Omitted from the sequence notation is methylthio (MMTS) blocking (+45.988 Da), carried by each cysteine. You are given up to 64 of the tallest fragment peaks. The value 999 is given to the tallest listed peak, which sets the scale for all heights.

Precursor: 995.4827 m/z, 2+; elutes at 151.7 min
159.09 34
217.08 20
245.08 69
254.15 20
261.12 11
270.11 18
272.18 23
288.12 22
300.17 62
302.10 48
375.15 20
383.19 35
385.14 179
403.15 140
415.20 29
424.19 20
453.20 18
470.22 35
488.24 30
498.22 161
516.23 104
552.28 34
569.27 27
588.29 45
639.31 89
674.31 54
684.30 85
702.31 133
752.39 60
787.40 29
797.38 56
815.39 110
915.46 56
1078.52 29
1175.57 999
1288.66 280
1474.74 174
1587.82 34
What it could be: {"DEGTLWLPYYLSNSGFK": "99%"}
PTMs: none | Elemental formula: C94H132N20O28 | Monoisotopic mass: 1988.9520 Da | Error: -0.6 ppm | Matched intensity: 95% | Bond coverage: 11 of 16 | Source protein: Carboxylic ester hydrolase (ACE-1, F6LW93) | Location: 352-368 | Protein's organism: Heligmosomoides polygyrus | Precursor neutral mass: 1988.951 Da | Order not shown by the fragments: D1-E2, N13-K17
Ion assignments: {"immonium W": 159.09, "a2": 217.08, "b2": 245.08, "int PY": 261.12, "int EGT-H2O": 270.11, "int LW-CO": 272.18, "int EGT": 288.12, "int LW": 300.17, "b3": 302.10, "a4": 375.15, "b4-H2O": 385.14, "b4": 403.15, "int PYY": 424.19, "a5": 488.24, "b5-H2O": 498.22, "b5": 516.23, "y5": 552.28, "y10^2+": 588.29, "y6": 639.31, "a6": 674.31, "b6-H2O": 684.30, "b6": 702.31, "y7": 752.39, "a7": 787.40, "b7-H2O": 797.38, "b7": 815.39, "y8": 915.46, "y9": 1078.52, "y10": 1175.57, "y11": 1288.66, "y12": 1474.74, "y13": 1587.82}

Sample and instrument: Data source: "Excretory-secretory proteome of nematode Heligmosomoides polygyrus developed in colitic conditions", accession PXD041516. Sample source (organism): Heligmosomoides polygyrus bakeri. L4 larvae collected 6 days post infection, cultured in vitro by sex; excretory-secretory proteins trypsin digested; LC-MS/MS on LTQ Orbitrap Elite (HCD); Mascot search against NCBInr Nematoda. Sample details: material: excretory-secretory products; time: L4 stage (6 days post infection). The proteins underwent trypsin digestion. Source instrument: LTQ Orbitrap Elite.